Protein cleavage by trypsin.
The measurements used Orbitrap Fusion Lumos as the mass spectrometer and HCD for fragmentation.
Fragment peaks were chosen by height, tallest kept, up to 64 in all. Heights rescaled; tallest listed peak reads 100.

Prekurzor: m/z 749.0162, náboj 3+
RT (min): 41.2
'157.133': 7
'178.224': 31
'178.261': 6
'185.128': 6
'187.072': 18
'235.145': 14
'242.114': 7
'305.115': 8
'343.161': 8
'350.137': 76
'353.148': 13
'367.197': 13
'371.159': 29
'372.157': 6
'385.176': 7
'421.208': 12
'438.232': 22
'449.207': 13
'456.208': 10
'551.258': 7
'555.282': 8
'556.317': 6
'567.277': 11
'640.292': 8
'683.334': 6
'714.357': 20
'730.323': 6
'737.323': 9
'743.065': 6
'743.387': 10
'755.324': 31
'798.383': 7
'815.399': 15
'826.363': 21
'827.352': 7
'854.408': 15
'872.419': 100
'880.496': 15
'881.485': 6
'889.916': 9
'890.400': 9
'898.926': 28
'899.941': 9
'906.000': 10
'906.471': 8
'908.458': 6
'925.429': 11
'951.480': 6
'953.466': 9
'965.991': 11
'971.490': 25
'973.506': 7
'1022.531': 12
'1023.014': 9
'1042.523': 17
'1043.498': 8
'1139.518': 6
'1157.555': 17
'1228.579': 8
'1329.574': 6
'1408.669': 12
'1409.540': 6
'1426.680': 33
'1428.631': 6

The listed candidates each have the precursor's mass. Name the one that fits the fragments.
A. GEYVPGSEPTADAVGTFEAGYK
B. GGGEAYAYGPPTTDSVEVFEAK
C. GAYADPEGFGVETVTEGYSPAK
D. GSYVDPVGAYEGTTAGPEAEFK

GEYVPGSEPTADAVGTFEAGYK, choice A.

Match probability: 99%
Peak labels: b2 (187.072); int PGS (242.114); int DAVG (343.161); b3 (350.137); y3 (367.197); int PGSE (371.159); int PTAD (385.176); y4-NH3 (421.208); y4 (438.232); b4 (449.207); int PTADA (456.208); int PTADAV (555.282); y5 (567.277); y6 (714.357); y7 (815.399); y8-H2O (854.408); y8 (872.419); y18-H2O++ (889.916); y18-NH3++ (890.400); y18++ (898.926); y9-H2O (953.466); y9 (971.490); y10 (1042.523); y11 (1157.555); y12 (1228.579); y14-H2O (1408.669); y14 (1426.680)